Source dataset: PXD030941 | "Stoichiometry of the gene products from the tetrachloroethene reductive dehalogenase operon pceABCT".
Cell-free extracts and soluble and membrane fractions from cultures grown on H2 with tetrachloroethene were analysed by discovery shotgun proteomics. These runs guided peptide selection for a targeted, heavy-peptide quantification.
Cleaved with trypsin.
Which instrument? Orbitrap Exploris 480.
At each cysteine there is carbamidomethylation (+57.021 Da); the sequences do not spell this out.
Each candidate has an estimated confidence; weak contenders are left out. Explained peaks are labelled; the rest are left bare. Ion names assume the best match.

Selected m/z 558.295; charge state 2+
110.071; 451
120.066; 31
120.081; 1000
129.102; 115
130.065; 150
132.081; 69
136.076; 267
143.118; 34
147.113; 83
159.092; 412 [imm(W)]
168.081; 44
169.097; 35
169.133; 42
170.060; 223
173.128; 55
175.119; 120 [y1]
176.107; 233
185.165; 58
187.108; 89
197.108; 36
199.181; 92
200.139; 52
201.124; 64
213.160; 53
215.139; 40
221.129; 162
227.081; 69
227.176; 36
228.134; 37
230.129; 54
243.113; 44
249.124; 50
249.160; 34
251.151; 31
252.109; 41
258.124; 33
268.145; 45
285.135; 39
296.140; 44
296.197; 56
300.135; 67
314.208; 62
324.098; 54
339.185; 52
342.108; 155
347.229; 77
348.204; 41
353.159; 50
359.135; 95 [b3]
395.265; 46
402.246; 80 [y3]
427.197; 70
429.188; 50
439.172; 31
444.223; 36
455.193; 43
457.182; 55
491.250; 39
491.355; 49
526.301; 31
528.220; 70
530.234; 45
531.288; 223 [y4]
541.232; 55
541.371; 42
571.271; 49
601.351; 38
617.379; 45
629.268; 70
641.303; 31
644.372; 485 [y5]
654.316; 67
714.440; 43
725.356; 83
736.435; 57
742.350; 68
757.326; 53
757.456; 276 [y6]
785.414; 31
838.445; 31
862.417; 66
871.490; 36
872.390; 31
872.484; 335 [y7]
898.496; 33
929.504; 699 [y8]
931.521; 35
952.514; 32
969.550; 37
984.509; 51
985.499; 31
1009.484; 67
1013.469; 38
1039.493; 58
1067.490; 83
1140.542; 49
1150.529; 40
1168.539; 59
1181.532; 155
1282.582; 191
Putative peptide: WGDILEQVR
Est. probability: 99%
Other possibilities: none found
Theoretical neutral mass: 1114.5771 Da | Matched intensity: 28% | Bonds covered: 7 of 8 | Neutral mass: 1114.575 Da | Residues whose order the peaks leave open: Q7-V8